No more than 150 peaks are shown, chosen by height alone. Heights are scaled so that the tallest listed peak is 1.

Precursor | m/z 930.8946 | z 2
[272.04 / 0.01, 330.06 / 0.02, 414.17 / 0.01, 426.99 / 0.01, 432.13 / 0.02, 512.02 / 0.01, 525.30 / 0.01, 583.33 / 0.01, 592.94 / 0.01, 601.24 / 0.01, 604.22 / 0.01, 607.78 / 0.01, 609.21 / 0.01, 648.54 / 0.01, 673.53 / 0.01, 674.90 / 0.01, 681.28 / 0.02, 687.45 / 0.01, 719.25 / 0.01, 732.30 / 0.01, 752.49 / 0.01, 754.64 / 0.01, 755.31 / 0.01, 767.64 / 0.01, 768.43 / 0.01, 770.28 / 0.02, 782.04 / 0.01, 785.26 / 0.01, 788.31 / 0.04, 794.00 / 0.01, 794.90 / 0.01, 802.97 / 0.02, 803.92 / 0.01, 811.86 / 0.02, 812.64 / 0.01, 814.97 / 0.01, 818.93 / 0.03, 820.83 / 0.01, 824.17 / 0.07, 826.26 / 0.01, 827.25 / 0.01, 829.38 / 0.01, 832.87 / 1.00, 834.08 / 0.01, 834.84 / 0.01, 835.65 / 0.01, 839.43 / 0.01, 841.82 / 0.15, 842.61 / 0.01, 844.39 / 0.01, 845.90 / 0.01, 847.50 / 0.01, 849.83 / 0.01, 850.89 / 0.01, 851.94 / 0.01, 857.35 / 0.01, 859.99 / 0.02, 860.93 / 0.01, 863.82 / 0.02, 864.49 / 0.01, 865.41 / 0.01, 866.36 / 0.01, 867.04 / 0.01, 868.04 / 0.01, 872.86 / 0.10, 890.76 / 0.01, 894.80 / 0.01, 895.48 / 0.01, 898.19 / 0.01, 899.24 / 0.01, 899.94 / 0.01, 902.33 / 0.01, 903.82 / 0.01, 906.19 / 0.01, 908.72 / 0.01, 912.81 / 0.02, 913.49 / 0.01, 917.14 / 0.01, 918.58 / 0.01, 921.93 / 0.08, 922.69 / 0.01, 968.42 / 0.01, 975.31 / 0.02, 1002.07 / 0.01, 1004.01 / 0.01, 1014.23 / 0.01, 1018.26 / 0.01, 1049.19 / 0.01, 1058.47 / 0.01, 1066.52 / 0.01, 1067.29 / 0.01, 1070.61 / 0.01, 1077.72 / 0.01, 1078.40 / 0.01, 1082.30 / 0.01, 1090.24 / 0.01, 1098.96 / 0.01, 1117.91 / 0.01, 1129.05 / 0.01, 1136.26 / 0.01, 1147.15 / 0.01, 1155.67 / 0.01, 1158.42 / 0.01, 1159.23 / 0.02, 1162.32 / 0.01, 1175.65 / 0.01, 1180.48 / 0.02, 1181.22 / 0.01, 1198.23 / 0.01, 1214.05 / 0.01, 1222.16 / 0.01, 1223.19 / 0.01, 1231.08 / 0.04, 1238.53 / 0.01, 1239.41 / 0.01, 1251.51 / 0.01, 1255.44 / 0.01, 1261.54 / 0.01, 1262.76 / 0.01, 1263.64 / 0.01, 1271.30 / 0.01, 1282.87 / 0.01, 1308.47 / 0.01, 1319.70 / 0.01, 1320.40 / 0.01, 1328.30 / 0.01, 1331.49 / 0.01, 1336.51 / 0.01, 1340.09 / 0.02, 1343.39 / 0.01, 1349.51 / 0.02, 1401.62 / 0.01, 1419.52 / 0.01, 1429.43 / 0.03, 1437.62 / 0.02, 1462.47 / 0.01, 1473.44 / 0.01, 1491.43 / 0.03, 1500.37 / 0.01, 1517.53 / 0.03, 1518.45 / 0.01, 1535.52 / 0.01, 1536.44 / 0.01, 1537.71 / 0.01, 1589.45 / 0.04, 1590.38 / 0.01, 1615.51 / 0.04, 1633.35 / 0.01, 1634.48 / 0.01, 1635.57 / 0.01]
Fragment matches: nothing assigned
Proposed peptides: no peptide assigned

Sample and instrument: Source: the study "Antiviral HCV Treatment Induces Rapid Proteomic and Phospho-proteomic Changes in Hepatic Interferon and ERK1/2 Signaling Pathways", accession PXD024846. The sample was sourced from Homo sapiens. Sample conditions: material: liver biopsy; clinical group: chronic hepatitis C virus infection; treatment: before and after direct-acting antiviral therapy mixed in TMT plex. Tandem mass spectra were obtained on Orbitrap Fusion. Expect fragment mass errors of up to 0.5 m/z.